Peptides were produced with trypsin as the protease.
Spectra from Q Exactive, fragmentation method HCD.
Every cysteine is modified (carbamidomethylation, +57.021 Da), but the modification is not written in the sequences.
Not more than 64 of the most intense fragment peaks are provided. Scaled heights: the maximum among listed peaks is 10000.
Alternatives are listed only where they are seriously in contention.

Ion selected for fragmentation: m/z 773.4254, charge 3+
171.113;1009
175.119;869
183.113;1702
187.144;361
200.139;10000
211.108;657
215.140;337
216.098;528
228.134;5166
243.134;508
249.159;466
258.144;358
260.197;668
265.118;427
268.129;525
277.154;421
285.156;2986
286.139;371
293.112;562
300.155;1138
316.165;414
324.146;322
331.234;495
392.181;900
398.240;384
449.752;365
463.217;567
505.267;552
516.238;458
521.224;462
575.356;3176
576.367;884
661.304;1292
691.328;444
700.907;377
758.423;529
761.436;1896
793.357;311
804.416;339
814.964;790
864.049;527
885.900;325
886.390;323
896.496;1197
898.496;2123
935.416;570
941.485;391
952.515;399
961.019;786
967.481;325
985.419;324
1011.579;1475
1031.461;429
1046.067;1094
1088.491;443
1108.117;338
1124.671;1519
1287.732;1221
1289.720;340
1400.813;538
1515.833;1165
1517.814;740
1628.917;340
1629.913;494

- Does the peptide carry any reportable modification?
  Modifications to report: none.

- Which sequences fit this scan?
  NLGLEYLDLYLIHWPFALK [confident]

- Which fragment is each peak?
  200.139 -> a2 | 228.134 -> b2 | 575.356 -> y5 | 285.156 -> b3 | 898.496 -> y7 | 761.436 -> y6 | 1124.671 -> y9 | 1011.579 -> y8 | 1287.732 -> y10 | 896.496 -> y14^2 | 1515.833 -> y12 | 300.155 -> GLE internal | 1046.067 -> y17^2 | 171.113 -> LG internal | 392.181 -> YLD internal | 814.964 -> y13^2 | 961.019 -> y15^2 | 260.197 -> y2 | 211.108 -> b2-17 | 463.217 -> GLEY internal | 293.112 -> EY internal | 505.267 -> YLDL internal | 1400.813 -> y11 | 758.423 -> y12^2 | 268.129 -> b3-17 | 243.134 -> LE internal | 331.234 -> y3 | 1629.913 -> y13+i | 249.159 -> YL-28 internal | 521.224 -> EYLD internal | 265.118 -> EY-28 internal | 277.154 -> YL internal | 316.165 -> PFA internal | 398.240 -> b4 | 700.907 -> y11^2 | 449.752 -> y7^2 | 1628.917 -> y13 | 215.140 -> LE-28 internal | 324.146 -> HW internal

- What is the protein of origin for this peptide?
  NADP-dependent oxidoreductase domain-containing protein (PSYICH_LOCUS6027, A0A9P0CJZ4), residues 101 to 119.

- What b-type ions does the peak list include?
  b2, b3 and b4.

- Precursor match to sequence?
  Calculation gives m/z 773.4243, hence an error of +1.4 ppm.

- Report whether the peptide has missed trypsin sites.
  It has none.